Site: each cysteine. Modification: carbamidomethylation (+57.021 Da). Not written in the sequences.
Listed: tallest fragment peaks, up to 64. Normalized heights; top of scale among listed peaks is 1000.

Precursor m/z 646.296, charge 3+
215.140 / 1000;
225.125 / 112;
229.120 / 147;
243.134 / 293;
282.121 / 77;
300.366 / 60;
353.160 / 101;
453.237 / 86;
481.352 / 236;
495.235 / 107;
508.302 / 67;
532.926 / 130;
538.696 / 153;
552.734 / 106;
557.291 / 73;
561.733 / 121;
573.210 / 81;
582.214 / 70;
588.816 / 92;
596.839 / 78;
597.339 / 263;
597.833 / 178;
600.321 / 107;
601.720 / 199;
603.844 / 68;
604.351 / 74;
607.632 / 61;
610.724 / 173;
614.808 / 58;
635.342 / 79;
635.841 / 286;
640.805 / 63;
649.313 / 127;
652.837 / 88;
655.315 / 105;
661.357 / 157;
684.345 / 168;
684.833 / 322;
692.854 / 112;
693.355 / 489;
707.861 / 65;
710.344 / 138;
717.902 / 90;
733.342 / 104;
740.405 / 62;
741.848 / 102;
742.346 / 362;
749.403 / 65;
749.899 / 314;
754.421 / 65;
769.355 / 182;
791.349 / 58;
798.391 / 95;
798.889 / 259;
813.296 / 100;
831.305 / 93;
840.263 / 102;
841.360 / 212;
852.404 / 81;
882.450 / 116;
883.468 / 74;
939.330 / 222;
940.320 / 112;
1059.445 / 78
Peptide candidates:
1) EIIDAS[Phospho]DK[Label:2H(4)]EGM[Oxidation]S[Phospho]PAK[Label:2H(4)]R[Label:13C(6)] - very strong, 99%
Theoretical neutral mass: 1935.8597 Da
Explained intensity: 34%
Backbone bonds with an ion: 6 of 15
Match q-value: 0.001
Protein match: Serine/threonine-protein kinase PRP4 homolog (PRP4K, Q13523)
Species: Homo sapiens
Marked peaks:
ion	m/z
y4	481.352
y7	852.404
y9 2+	557.291
y10 2+	614.808
y13 2+	791.349
b2	243.134
y7-H3PO4	754.421
y8-H3PO4	883.468
y9-H3PO4 2+	508.302
y11-H3PO4 2+	649.313
y12-H3PO4 2+	684.833
y13-H3PO4 2+	742.346
y14-H3PO4 2+	798.889
b2-H2O	225.125
b4-H2O	453.237
a2	215.140

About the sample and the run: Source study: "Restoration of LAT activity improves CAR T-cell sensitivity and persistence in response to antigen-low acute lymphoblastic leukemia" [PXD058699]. Source organism: Homo sapiens. The sample: strain: Jurkat (CD22BBz CAR clone) co-incubated with NALM6; material: cells; time: 15 min co-incubation; extract: phosphopeptides (TiO2 and Fe-NTA enrichment); fraction: high pH fraction 11. The peptides result from digestion with trypsin. How were the spectra acquired? On Q Exactive HF-X, using HCD.